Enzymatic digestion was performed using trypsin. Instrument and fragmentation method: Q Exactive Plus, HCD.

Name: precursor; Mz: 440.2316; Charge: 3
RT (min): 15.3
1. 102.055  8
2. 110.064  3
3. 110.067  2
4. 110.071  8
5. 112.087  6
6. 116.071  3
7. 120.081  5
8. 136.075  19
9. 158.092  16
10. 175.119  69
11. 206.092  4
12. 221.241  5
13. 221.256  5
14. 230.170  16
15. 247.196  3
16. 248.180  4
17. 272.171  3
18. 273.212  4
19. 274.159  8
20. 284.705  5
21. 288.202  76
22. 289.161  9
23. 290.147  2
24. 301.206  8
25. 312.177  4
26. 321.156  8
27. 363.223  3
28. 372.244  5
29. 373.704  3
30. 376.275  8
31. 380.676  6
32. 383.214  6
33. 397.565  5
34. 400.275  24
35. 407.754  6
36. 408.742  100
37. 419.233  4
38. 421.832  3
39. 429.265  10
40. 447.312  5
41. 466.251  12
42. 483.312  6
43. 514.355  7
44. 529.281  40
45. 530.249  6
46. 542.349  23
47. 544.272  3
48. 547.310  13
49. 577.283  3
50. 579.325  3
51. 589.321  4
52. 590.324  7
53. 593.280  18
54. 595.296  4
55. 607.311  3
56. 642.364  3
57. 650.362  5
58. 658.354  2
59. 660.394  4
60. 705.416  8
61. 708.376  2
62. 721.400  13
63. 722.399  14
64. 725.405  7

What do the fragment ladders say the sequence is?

The uncharged mass of the precursor at m/z 440.2316 (3+) is 1317.673 Da.

y fragments, read from the C-terminus, starting with one water and one proton (19.018):
y1 175.119: +156.101 = R
y2 312.177: +137.058 = H
y3 383.214: +71.037 = A
y4 530.249: +147.035 = M(+15.99)
Intact peptide (MH+) less the final y ion: 788.43 = unidentified residues

From a start of one proton (1.007), the b ions read from the N-terminal end:
b1 301.206: +300.199 = A with the terminal +229.16
b2 400.275: +99.069 = V
b3 547.310: +147.035 = M(+15.99)
b4 660.394: +113.084 = L/I

The complement of y 530.249 lies 129.04 from b 660.394: E

The spectrum is assigned to (+229.16)-AVM(+15.99)LEM(+15.99)AHR, calculated mass 1317.674 Da. The steps do not tell L from I, so the letters chosen there are not shown by the ladders.

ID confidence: 99%
Peak annotations:
175.12  y1
312.18  y2
383.21  y3
530.25  y4
301.21  b1
400.28  b2
547.31  b3
660.39  b4
158.09  y1-NH3
466.25  y4-CH4SO
595.30  y5-CH4SO
708.38  y6-CH4SO
483.31  b3-CH4SO
273.21  a1
102.06  Imm-E
110.07  Imm-H
112.09  Imm-R-NH3
230.17  whole tag